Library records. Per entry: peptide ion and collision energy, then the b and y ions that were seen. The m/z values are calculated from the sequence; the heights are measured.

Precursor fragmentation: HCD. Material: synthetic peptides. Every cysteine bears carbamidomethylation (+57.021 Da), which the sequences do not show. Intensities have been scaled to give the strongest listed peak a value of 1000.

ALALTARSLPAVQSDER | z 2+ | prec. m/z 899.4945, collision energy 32
304.162, 1000 y2; 1494.828, 515 b15;
901.437, 254 y8; 175.119, 200 y1;
897.552, 100 b9; 1101.553, 81 y10;
256.166, 80 b3; 185.128, 66 b2;
1164.710, 36 b12; 1623.870, 35 b16;
697.436, 34 b7; 1014.521, 32 y9;
1292.769, 26 b13

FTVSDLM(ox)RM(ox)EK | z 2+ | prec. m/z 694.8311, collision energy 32
663.335, 1000 b6; 249.123, 419 b2;
1041.470, 216 y8; 570.773, 187 y9^2+;
621.297, 143 y10^2+; 521.239, 123 y8^2+;
1140.539, 111 y9; 147.113, 101 y1;
839.411, 96 y6; 954.438, 80 y7;
579.292, 56 y4; 726.327, 49 y5;
550.251, 46 b5; 420.209, 36 y6^2+;
435.224, 33 b4; 1242.549, 33 b10;
276.155, 29 y2; 423.191, 22 y3;
348.192, 19 b3; 477.723, 18 y7^2+;
966.471, 17 b8

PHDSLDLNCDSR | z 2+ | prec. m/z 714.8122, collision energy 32
1194.505, 1000 y10; 666.286, 838 y11^2+;
235.119, 777 b2; 262.151, 535 y2;
1079.479, 531 y9; 764.336, 377 y6;
879.362, 290 y7; 992.447, 156 y8;
350.146, 131 b3; 651.252, 129 y5;
665.289, 71 b6; 1331.564, 71 y11;
1167.474, 65 b10; 537.209, 56 y4;
175.119, 54 y1; 437.178, 53 b4;
550.262, 44 b5; 892.416, 14 b8

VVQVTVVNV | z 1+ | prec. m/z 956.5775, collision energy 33
327.203, 1000 b3; 857.509, 828 y8;
199.144, 281 b2; 527.319, 270 b5;
426.271, 196 b4; 626.387, 116 b6;
232.129, 76 y2; 839.499, 75 b8;
725.456, 39 b7; 331.198, 32 y3

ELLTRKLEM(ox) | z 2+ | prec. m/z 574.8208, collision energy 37
166.053, 1000 y1; 510.300, 349 y8^2+;
741.462, 343 b6; 243.134, 319 b2;
906.508, 279 y7; 793.424, 259 y6;
854.546, 144 b7; 983.588, 118 b8;
492.298, 111 b8^2+; 295.096, 76 y2;
427.777, 72 b7^2+; 692.376, 64 y5;
453.758, 51 y7^2+; 613.367, 50 b5;
371.235, 43 b6^2+; 536.275, 41 y4;
397.215, 37 y6^2+

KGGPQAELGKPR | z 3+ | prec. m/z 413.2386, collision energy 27
457.288, 1000 y4; 555.307, 885 y11^2+;
570.372, 498 y5; 668.336, 354 b7;
539.294, 297 b6; 272.172, 286 y2;
285.690, 274 y5^2+; 699.415, 235 y6;
468.257, 214 b5; 526.796, 167 y10^2+;
498.285, 142 y9^2+; 770.452, 139 y7;
234.632, 116 b5^2+; 186.124, 113 b2;
270.150, 93 b6^2+; 175.119, 62 y1

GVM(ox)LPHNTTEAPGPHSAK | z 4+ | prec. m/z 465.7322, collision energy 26
347.188, 1000 y7^2+; 693.368, 903 y7;
568.611, 721 y16^3+; 481.904, 405 y14^3+;
157.097, 366 b2; 722.352, 353 y14^2+;
519.599, 229 y15^3+; 304.133, 222 b3;
382.706, 218 y8^2+; 596.315, 203 y6;
447.227, 169 y9^2+; 539.294, 137 y5;
548.275, 125 y11^2+; 764.405, 122 y8;
605.297, 116 y12^2+; 147.113, 104 y1;
893.448, 94 y9; 449.553, 73 y13^3+;
584.277, 67 b11^2+; 548.758, 60 b10^2+;
994.495, 54 y10; 305.182, 53 y3

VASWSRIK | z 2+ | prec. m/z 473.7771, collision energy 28
776.441, 1000 y6; 388.724, 523 y6^2+;
171.113, 411 b2; 424.243, 403 y7^2+;
847.478, 347 y7; 503.330, 275 y4;
689.409, 256 y5; 147.113, 232 y1;
258.145, 107 b3; 345.208, 47 y5^2+;
260.197, 46 y2; 800.441, 41 b7

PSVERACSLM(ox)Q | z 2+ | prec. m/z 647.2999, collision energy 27
574.265, 1000 b10^2+; 1000.488, 869 b9;
294.112, 861 y2; 147.076, 505 y1;
1147.523, 485 b10; 800.372, 308 b7;
500.748, 243 b9^2+; 887.404, 192 b8;
1196.540, 175 y10; 1109.508, 172 y9;
185.092, 156 b2; 1010.439, 140 y8;
640.341, 138 b6; 569.304, 136 b5;
494.228, 100 y4; 881.397, 100 y7;
407.196, 95 y3; 413.203, 78 b4;
444.206, 64 b8^2+; 654.259, 59 y5;
284.160, 55 b3; 725.296, 20 y6

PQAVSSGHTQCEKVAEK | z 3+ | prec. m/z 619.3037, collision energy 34
226.119, 1000 b2; 815.896, 957 y15^2+;
730.844, 542 y13^2+; 297.156, 495 b3;
347.193, 465 y3; 780.378, 339 y14^2+;
147.113, 301 y1; 863.429, 264 y7;
879.926, 220 y16^2+; 1092.535, 215 y9;
446.261, 203 y4; 276.155, 182 y2;
991.488, 161 y8; 687.328, 133 y12^2+;
643.812, 128 y11^2+; 615.301, 126 y10^2+;
546.771, 117 y9^2+; 574.356, 96 y5;
396.224, 89 b4; 382.688, 83 b8^2+;
1460.680, 60 y13; 764.369, 57 b8;
1286.616, 54 y11; 703.398, 53 y6;
865.416, 48 b9; 641.778, 46 b12^2+;
705.825, 44 b13^2+; 483.256, 42 b5;
755.359, 41 b14^2+; 1373.648, 41 y12;
627.310, 37 b7; 790.878, 36 b15^2+;
433.212, 33 b9^2+; 570.288, 31 b6

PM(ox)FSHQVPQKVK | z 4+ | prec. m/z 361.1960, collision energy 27
372.660, 1000 b6^2+; 422.195, 470 b7^2+;
599.388, 356 y5; 246.181, 250 y2;
374.276, 241 y3; 300.197, 214 y5^2+;
147.113, 211 y1; 616.255, 137 b5;
843.382, 105 b7; 525.806, 105 y9^2+;
245.095, 104 b2; 399.896, 74 y10^3+;
482.290, 69 y8^2+; 502.335, 68 y4;
308.631, 68 b5^2+; 744.313, 55 b6;
470.721, 54 b8^2+; 392.164, 39 b3;
321.863, 33 y8^3+; 349.732, 30 y6^2+;
448.908, 28 y11^3+; 432.557, 28 b11^3+;
350.873, 24 y9^3+; 698.456, 22 y6;
413.761, 20 y7^2+; 187.642, 20 y3^2+;
479.196, 20 b4; 534.750, 15 b9^2+;
826.515, 13 y7